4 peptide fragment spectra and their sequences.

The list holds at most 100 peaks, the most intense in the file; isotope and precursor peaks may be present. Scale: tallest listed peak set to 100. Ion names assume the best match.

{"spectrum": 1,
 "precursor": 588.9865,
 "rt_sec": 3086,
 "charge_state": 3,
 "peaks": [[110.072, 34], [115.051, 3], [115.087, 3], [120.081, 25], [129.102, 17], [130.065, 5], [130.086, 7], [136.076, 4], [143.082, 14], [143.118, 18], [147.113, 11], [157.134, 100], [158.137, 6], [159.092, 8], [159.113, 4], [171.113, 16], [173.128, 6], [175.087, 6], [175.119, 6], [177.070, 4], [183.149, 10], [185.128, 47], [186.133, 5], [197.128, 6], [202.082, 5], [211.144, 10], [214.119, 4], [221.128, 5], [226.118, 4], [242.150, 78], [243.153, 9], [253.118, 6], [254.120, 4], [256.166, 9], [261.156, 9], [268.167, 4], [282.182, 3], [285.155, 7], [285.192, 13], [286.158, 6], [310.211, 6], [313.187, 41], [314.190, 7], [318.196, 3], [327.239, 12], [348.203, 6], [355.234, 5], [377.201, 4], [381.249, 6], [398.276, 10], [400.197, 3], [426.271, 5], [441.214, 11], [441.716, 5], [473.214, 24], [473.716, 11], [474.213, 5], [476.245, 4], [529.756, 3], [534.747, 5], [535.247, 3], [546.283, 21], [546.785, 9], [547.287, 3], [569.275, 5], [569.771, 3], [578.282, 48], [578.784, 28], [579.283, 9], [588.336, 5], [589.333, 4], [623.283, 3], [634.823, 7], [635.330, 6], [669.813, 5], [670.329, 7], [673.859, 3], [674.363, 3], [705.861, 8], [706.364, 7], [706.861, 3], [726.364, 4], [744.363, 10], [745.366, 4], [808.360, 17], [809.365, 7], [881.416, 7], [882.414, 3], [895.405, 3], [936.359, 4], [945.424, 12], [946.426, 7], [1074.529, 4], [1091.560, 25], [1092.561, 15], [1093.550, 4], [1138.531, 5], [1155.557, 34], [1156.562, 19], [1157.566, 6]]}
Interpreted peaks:
| m/z | ion |
|---|---|
| 157.134 | a(2) |
| 242.150 | b(3) |
| 578.282 | y(10)^2 |
| 185.128 | b(2) |
| 313.187 | int. GLAA |
| 1155.557 | y(10) |
| 110.072 | immonium H |
| 578.784 | y(10)^2 13C |
| 1091.560 | y(10)-64 |
| 473.214 | y(8)^2 |
| 546.283 | y(10)-64^2 |
| 1156.562 | y(10) 13C |
| 143.118 | int. LG-28 |
| 129.102 | y(1)-18 |
| 808.360 | y(7) |
| 171.113 | int. LG |
| 1092.561 | y(10)-64 13C |
| 143.082 | int. AA |
| 327.239 | a(4) |
| 945.424 | y(8) |
| 473.716 | y(8)^2 13C |
| 441.214 | y(8)-64^2 |
| 147.113 | y(1) |
| 183.149 | int. IP-28 |
| 744.363 | y(7)-64 |
| 211.144 | int. IP |
| 398.276 | a(5) |
| 546.785 | y(10)-64^2 13C |
| 256.166 | int. LAA |
| 243.153 | b(3) 13C |
| 579.283 | y(10)^2 13C2 |
| 261.156 | y(2) |
| 705.861 | y(13)^2 |
| 634.823 | y(11)^2 |
| 881.416 | y(8)-64 |
| 706.364 | y(13)^2 13C |
| 130.086 | y(1)-17 |
| 946.426 | y(8) 13C |
| 314.190 | int. GLAA 13C |
| 809.365 | y(7) 13C |
| 635.330 | y(11)^2 13C |
| 1157.566 | y(10) 13C2 |
| 158.137 | a(2) 13C |
| 348.203 | int. PLH |
| 426.271 | b(5) |
| 441.716 | y(8)-64^2 13C |
| 186.133 | b(2) 13C |
| 355.234 | b(4) |
| 1138.531 | y(10)-17 |
| 474.213 | y(8)^2 13C2 |
| 569.275 | y(10)-18^2 |
| 745.366 | y(7)-64 13C |
| 476.245 | y(4) |
| 115.087 | int. AA-28 |
| 529.756 | y(9)^2 |
| 282.182 | int. AIP |
| 547.287 | y(10)-64^2 13C2 |
| 673.859 | y(13)-64^2 |
| 623.283 | y(5) |
| 882.414 | y(8)-64 13C |
| 706.861 | y(13)^2 13C2 |
| 674.363 | y(13)-64^2 13C |
Top hit: ALGLAAIPLHGQM(+15.99)SQNK
Estimated probability: 0.99

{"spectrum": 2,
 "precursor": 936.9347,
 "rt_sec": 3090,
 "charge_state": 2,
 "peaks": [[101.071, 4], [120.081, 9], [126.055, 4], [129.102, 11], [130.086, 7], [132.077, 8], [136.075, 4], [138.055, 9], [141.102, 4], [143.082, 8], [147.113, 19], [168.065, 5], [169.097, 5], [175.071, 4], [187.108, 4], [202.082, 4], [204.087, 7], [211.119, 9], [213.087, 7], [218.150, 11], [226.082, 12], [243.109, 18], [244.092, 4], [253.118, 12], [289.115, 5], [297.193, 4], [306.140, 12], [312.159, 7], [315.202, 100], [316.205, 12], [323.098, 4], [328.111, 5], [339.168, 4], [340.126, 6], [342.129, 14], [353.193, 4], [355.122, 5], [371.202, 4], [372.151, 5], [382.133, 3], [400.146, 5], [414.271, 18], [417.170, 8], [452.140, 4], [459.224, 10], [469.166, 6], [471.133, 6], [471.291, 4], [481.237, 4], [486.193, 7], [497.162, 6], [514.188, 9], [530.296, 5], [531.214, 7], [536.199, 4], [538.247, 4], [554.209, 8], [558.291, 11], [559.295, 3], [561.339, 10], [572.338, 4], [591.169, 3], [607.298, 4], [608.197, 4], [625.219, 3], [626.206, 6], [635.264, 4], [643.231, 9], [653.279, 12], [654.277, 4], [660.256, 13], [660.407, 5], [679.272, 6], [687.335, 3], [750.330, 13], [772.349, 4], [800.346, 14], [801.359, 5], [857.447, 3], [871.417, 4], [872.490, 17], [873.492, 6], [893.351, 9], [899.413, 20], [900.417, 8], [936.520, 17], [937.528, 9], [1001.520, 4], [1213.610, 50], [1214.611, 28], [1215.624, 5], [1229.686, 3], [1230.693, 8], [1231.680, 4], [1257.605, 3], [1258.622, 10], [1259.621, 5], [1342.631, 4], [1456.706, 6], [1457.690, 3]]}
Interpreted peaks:
| m/z | ion |
|---|---|
| 315.202 | y(3) |
| 1213.610 | y(11) |
| 1214.611 | y(11) 13C |
| 147.113 | y(1) |
| 414.271 | y(4) |
| 243.109 | int. NQ |
| 872.490 | y(8) |
| 342.129 | int. EPD |
| 660.256 | b(6) |
| 316.205 | y(3) 13C |
| 226.082 | int. NE-18 |
| 653.279 | int. PDEPDV |
| 218.150 | y(2) |
| 129.102 | y(1)-18 |
| 558.291 | int. PDVFV |
| 459.224 | int. PDVF |
| 561.339 | y(5) |
| 643.231 | b(6)-17 |
| 514.188 | b(5)-17 |
| 120.081 | immonium F |
| 417.170 | b(4) |
| 554.209 | int. PDEPD |
| 531.214 | b(5) |
| 213.087 | int. PD |
| 130.086 | y(1)-17 |
| 486.193 | int. NQNE |
| 1456.706 | y(13) |
| 873.492 | y(8) 13C |
| 400.146 | b(4)-17 |
| 289.115 | b(3) |
| 169.097 | int. PA |
| 372.151 | int. QNE |
| 1215.624 | y(11) 13C2 |
| 660.407 | y(6) |
| 244.092 | int. NE |
| 1001.520 | y(9) |
| 141.102 | int. PA-28 |
| 101.071 | immonium Q |
| 297.193 | y(3)-18 |
| 175.071 | b(2) |
| 654.277 | int. PDEPDV 13C |
| 202.082 | int. SN |
| 559.295 | int. PDVFV 13C |
Top hit: SSNQNEPDEPDVFVPAK
Estimated probability: 0.99

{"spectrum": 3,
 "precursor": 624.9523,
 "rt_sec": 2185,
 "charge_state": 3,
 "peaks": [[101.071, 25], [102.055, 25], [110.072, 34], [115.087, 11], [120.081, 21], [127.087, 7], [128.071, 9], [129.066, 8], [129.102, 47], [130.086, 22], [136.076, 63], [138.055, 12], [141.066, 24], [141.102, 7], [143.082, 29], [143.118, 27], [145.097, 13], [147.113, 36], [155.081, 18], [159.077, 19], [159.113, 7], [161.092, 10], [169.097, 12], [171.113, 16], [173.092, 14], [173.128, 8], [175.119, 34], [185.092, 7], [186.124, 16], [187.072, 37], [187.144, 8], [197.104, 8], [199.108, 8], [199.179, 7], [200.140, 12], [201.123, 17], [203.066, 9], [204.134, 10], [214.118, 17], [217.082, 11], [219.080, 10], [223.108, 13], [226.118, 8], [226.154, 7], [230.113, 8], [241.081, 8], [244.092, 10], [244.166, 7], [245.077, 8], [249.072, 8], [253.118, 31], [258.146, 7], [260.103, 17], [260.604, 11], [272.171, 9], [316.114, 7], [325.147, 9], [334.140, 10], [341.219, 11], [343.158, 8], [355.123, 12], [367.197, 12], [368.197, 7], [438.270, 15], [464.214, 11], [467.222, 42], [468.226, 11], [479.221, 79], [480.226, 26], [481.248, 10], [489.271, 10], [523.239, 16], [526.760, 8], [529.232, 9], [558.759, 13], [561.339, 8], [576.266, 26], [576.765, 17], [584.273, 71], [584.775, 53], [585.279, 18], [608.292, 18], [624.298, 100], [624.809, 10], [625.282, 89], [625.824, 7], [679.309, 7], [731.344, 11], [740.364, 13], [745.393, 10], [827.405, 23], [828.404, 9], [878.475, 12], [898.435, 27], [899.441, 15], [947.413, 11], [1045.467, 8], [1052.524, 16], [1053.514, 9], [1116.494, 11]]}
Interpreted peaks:
| m/z | ion |
|---|---|
| 129.102 | y(1)-18 |
| 187.072 | b(2) |
| 147.113 | y(1) |
| 110.072 | immonium H |
| 898.435 | y(10) |
| 102.055 | immonium E |
| 827.405 | y(9) |
| 130.086 | y(1)-17 |
| 159.077 | a(2) |
| 608.292 | y(13)^2 |
| 523.239 | y(11)^2 |
| 899.441 | y(10) 13C |
| 558.759 | y(12)^2 |
| 740.364 | y(8) |
| 1116.494 | y(12) |
| 489.271 | y(5) |
| 828.404 | y(9) 13C |
| 526.760 | y(12)-64^2 |
| 1045.467 | y(11) |
| 316.114 | b(3) |
| 159.113 | y(3)^2 |
Top hit: ADEENVVAM(+15.99)ASGGHDGAVK
Estimated probability: 0.99

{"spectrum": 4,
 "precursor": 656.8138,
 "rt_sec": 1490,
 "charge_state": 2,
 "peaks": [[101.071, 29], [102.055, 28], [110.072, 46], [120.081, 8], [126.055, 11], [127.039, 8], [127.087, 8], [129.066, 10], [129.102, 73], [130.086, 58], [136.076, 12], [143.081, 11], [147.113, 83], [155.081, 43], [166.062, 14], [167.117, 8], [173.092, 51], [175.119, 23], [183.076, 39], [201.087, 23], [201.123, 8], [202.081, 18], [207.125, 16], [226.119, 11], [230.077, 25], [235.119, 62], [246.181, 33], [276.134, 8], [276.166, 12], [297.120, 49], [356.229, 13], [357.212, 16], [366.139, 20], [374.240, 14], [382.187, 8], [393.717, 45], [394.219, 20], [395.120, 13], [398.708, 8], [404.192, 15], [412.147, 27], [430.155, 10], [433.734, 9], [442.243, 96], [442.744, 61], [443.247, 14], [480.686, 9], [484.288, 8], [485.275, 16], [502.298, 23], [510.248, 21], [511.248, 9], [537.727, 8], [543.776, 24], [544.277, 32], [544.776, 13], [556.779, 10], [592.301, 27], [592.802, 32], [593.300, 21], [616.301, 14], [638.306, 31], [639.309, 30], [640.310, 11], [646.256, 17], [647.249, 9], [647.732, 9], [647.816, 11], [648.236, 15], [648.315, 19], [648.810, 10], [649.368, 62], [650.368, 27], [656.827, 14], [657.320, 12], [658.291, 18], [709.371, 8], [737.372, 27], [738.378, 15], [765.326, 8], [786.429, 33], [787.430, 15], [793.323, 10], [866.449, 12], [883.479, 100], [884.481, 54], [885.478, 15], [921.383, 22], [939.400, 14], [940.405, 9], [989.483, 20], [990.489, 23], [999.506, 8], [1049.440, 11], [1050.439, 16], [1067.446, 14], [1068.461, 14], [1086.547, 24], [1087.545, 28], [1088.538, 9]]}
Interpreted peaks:
| m/z | ion |
|---|---|
| 883.479 | y(7) |
| 442.243 | y(7)^2 |
| 147.113 | y(1) |
| 129.102 | y(1)-18 |
| 235.119 | int. PH |
| 649.368 | y(5) |
| 442.744 | y(7)^2 13C |
| 130.086 | y(1)-17 |
| 884.481 | y(7) 13C |
| 173.092 | a(2) |
| 297.120 | b(3)-18 |
| 110.072 | immonium H |
| 393.717 | y(6)^2 |
| 183.076 | b(2)-18 |
| 786.429 | y(6) |
| 246.181 | y(2) |
| 592.802 | y(10)^2 13C |
| 638.306 | int. PHFQQ |
| 101.071 | immonium Q |
| 102.055 | a(1) |
| 412.147 | b(4)-18 |
| 592.301 | y(10)^2 |
| 737.372 | int. PHFQQV |
| 650.368 | y(5) 13C |
| 230.077 | int. ND |
| 502.298 | y(4) |
| 201.087 | b(2) |
| 921.383 | b(8)-18 |
| 510.248 | int. PHFQ |
| 593.300 | y(10)^2 13C2 |
| 394.219 | y(6)^2 13C |
| 648.315 | parent-17^2 |
| 202.081 | int. ND-28 |
| 646.256 | b(6)-18 |
| 357.212 | y(3)-17 |
| 207.125 | int. PH-28 |
| 485.275 | y(4)-17 |
| 1050.439 | b(9)-17 |
| 404.192 | int. FQQ |
| 885.478 | y(7) 13C2 |
| 738.378 | int. PHFQQV 13C |
| 787.430 | y(6) 13C |
| 374.240 | y(3) |
| 443.247 | y(7)^2 13C2 |
| 939.400 | b(8) |
| 1067.446 | b(9) |
| 356.229 | y(3)-18 |
| 866.449 | y(7)-17 |
| 647.816 | parent-18^2 |
| 1049.440 | b(9)-18 |
| 556.779 | y(9)^2 |
| 793.323 | b(7)-18 |
| 430.155 | b(4) |
| 433.734 | y(7)-17^2 |
| 511.248 | int. PHFQ 13C |
| 940.405 | b(8) 13C |
| 647.249 | b(6)-17 |
| 120.081 | immonium F |
| 484.288 | y(4)-18 |
| 382.187 | int. PHF |
| 276.134 | int. FQ |
Top hit: EANDPHFQQVK
Estimated probability: 0.90

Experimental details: Source species: Drosophila melanogaster. Proteins were proteolysed with trypsin. How were the spectra acquired? On Q Exactive, using HCD.